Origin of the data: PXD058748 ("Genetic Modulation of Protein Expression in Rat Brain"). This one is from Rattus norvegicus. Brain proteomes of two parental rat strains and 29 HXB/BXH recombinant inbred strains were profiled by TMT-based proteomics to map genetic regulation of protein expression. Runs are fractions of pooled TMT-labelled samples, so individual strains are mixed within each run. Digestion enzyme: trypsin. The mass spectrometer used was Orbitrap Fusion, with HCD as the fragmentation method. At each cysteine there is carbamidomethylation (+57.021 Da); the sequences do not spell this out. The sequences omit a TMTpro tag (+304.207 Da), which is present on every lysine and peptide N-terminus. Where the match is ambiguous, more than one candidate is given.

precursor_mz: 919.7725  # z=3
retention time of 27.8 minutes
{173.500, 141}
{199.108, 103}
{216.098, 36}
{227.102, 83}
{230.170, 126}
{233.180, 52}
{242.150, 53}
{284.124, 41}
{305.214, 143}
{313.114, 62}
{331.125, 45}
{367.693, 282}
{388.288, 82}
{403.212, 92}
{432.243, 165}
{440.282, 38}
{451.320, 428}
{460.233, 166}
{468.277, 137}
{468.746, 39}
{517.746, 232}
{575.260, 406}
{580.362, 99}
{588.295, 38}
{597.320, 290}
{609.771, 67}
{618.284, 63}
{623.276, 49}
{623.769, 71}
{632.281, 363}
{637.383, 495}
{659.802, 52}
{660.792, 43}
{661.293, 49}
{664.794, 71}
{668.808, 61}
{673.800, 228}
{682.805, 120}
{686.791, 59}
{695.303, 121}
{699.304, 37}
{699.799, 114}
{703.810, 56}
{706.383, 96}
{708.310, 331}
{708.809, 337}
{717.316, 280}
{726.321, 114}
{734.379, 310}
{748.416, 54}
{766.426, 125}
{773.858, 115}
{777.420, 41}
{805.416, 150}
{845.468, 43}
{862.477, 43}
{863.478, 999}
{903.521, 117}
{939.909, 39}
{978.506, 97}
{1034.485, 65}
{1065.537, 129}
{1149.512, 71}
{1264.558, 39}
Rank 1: YEHANDDNTSLQSDPEGEK
Reliability: almost certain
PTMs: only the fixed ones | Matched intensity: 76% | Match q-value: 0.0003 | Protein match: Pyridoxal-dependent decarboxylase domain-containing protein 1 (Pdxdc1, A0A1W2Q6L1) | Location: 562-580 | Precursor neutral mass: 2756.296 Da
Fragment annotation:
y1 +K 451.320
y2 +E 580.362
y3 +G 637.383
y4 +E 766.426
y5 +P 863.478
y5++ 432.243
y6 +D 978.506
y7 +S 1065.537
b1 +Y 468.277
b2 +E 597.320
b3 +H 734.379
b3++ 367.693
b4 +A 805.416
b4++ 403.212
b5++ +N 460.233
b6 +D 1034.485
b6++ 517.746
b7 +D 1149.512
b7++ 575.260
b8++ +N 632.281
b9++ +T 682.805
b10++ +S 726.321
y4-H2O 748.416
y5-H2O 845.468
y8-H2O++ 588.295
b8-H2O++ 623.276
b8-NH3++ 623.769
b9-H2O++ 673.800
b10-H2O++ 717.316
b11-H2O++ 773.858
a1 440.282
a3 706.383
a4 777.420
internal-PE-CO 199.108
internal-NT 216.098
internal-PE 227.102
internal-LQ 242.150
internal-PEG 284.124
internal-DNT-H2O 313.114
internal-DNT 331.125
cleaved tag 305.214